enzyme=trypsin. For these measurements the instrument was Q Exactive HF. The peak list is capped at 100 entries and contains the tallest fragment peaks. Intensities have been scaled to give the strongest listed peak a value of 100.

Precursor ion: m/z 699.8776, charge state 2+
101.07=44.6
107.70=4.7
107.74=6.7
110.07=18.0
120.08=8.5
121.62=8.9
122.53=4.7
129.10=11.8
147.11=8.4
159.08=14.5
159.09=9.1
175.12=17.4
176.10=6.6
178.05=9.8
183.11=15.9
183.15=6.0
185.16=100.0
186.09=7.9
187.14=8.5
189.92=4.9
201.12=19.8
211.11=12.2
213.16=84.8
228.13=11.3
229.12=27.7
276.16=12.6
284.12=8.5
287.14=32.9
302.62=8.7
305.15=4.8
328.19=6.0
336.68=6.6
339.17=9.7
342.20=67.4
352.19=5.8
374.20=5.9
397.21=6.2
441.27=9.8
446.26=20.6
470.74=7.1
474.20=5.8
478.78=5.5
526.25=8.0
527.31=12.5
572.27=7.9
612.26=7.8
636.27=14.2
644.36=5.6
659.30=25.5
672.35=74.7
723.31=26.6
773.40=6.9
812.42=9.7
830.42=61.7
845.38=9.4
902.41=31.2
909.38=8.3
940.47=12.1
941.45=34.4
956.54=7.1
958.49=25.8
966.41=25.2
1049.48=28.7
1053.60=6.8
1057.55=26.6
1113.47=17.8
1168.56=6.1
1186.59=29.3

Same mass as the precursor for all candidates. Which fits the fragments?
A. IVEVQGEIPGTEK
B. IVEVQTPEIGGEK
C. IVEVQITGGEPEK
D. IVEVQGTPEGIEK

D (IVEVQGTPEGIEK).

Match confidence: 0.99
Fragment annotation: 101.07 is imm(Q), 129.10 is y1-H2O, 147.11 is y1, 159.08 is int(GT), 185.16 is a2, 186.09 is int(QG), 201.12 is int(VE-CO), 211.11 is int(VE-H2O), 213.16 is b2, 228.13 is int(VQ), 229.12 is int(VE), 276.16 is y2, 284.12 is int(PEG), 287.14 is int(QGT), 328.19 is int(VEV), 336.68 is y6^2+, 342.20 is b3, 397.21 is int(PEGI), 441.27 is b4, 446.26 is y4, 470.74 is y9-H2O^2+, 526.25 is int(PEGIE), 672.35 is y6, 773.40 is y7, 812.42 is y8-H2O, 830.42 is y8, 940.47 is y9-H2O, 941.45 is y9-NH3, 958.49 is y9, 1057.55 is y10, 1186.59 is y11